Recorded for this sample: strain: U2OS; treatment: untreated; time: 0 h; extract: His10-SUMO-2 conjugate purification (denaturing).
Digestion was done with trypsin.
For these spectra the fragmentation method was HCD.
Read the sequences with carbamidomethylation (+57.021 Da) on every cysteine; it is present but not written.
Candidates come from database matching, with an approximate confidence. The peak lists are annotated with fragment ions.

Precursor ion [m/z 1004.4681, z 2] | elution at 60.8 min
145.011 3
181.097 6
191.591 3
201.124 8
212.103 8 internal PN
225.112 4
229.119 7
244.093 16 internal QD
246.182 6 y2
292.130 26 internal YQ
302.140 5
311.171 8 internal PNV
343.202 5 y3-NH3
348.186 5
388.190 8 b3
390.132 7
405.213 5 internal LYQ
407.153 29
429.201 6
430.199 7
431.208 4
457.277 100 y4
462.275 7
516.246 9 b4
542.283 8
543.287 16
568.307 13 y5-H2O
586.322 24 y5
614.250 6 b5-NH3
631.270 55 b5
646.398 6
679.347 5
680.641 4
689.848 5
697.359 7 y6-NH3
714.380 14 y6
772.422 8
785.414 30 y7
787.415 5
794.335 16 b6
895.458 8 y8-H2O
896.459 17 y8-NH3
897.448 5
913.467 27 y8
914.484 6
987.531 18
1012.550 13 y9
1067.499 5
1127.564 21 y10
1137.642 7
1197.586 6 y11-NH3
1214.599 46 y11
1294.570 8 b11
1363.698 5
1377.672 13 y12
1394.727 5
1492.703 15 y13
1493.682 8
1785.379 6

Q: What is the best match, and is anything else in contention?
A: [-17.0265]-QLYQDYSDVQAQEPNVK [confident, 99%]

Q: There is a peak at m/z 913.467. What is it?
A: The peak at m/z 913.467 is the ion y8, which here means the last 8 residues (QAQEPNVK), charge 1+.

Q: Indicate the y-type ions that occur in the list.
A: y2, y4, y5, y6, y7, y8, y9, y10, y11, y12 and y13.

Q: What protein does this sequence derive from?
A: Centromere protein U (CENPU, Q71F23), residues 363 to 379.